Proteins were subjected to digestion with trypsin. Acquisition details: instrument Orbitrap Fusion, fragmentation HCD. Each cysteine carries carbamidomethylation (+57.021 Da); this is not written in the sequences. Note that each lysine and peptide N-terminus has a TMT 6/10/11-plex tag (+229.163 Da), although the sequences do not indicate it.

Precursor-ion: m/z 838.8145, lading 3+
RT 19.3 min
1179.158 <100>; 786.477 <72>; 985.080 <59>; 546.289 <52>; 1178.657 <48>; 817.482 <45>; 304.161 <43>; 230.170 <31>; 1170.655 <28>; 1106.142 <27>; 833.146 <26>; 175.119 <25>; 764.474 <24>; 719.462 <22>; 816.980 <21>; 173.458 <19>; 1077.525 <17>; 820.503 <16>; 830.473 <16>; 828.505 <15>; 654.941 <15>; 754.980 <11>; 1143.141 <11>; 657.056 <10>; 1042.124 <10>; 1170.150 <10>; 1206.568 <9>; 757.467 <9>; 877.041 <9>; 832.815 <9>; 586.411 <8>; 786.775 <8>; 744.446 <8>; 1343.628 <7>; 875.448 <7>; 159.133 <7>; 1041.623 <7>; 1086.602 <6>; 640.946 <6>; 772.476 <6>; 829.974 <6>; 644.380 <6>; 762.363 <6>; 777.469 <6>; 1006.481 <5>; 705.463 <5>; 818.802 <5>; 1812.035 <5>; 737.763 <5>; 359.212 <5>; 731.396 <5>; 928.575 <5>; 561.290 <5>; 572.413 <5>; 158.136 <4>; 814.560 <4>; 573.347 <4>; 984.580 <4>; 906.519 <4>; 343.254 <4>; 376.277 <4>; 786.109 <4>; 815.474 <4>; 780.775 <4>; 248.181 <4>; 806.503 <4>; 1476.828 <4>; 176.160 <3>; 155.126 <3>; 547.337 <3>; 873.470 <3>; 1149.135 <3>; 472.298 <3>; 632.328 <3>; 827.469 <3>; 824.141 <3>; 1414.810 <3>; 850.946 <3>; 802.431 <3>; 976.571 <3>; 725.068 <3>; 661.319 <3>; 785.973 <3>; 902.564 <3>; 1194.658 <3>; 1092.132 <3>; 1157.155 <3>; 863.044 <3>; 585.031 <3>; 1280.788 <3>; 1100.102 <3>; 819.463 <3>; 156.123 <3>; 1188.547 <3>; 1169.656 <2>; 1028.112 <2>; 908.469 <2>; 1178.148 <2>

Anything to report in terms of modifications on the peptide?
The answer is no.

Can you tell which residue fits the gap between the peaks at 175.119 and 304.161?
Delta = 129.042; match: glutamate (E) (residue mass 129.043).

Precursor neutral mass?
Subtract 1.00728 from the m/z and multiply the result by 3: 2513.422 Da.

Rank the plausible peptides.
LKNKHEAMITDLEER
ID confidence: secure, 99%

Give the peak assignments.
{"175.119": "y1", "304.161": "y2", "546.289": "y4", "661.319": "y5", "762.363": "y6", "875.448": "y7", "1006.481": "y8", "1077.525": "y9", "1206.568": "y10", "1343.628": "y11", "850.946": "y12(2+)", "1086.602": "y14(2+)", "343.254": "b1", "814.560": "b3", "586.411": "b4(2+)", "654.941": "b5(2+)", "719.462": "b6(2+)", "754.980": "b7(2+)", "820.503": "b8(2+)", "877.041": "b9(2+)", "985.080": "b11(2+)", "1041.623": "b12(2+)", "1106.142": "b13(2+)", "1170.655": "b14(2+)", "1188.547": "y10-H2O", "976.571": "b11-NH3(2+)", "832.815": "p-H2O(3+)", "833.146": "p-NH3(3+)", "230.170": "tag ion", "1042.124": "b12(2+)+i"}

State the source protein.
Myosin-9 (MYH9, P35579), residues 1021 to 1035.

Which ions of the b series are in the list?
b1, b3, b4, b5, b6, b7, b8, b9, b11, b12, b13 and b14.